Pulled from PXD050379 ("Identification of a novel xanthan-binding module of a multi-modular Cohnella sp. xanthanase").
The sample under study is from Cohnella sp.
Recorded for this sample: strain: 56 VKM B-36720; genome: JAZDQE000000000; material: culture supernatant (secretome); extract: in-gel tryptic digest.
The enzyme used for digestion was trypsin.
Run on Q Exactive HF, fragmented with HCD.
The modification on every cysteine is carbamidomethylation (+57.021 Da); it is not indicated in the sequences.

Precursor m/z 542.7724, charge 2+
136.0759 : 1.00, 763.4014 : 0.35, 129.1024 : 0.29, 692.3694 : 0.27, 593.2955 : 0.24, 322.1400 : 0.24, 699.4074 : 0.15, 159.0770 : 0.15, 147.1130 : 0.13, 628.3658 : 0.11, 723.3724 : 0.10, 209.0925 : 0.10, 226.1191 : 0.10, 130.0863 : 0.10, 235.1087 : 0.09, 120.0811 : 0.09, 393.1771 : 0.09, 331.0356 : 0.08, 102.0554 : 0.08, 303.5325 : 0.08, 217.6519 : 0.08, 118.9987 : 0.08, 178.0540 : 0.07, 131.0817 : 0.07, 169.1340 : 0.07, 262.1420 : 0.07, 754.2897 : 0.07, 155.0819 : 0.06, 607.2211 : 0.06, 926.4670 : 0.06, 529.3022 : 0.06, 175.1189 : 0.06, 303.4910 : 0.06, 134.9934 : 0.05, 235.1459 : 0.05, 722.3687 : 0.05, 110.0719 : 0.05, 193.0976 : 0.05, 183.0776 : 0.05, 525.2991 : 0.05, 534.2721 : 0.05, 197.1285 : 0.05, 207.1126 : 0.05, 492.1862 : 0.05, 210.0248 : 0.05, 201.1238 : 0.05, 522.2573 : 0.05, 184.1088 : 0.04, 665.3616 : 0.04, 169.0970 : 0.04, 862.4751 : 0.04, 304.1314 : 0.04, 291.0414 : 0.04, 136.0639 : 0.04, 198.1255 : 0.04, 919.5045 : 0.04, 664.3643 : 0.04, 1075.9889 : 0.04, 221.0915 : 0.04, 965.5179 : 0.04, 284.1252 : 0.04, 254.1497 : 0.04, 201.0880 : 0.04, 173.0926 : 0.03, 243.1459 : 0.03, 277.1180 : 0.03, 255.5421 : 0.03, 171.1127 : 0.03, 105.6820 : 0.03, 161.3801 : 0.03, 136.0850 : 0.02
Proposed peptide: TGYAVAM(ox)EVK, secure, 99%
Molecular formula: C47H77N11O16S; Theoretical neutral mass: 1083.5270 Da; Precursor mass error: +2.9 ppm; Matched intensity: 60%; Cleavages seen: 6 of 9; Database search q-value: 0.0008; Observed mass: 1083.530 Da; Order taken from the database: T1-G2, M7-V9
Annotated peaks:
102.0554: immonium E
129.1024: y1-H2O
130.0863: y1-NH3
131.0817: a2
136.0759: immonium Y
147.1130: y1
159.0770: b2
171.1127: internal AV
193.0976: internal GY-CO
207.1126: internal YA-CO
221.0915: internal GY
235.1087: internal YA
304.1314: b3-H2O
322.1400: b3
393.1771: b4
522.2573: y4
529.3022: y5-CH4SO
593.2955: y5
628.3658: y6-CH4SO
692.3694: y6
699.4074: y7-CH4SO
763.4014: y7
926.4670: y8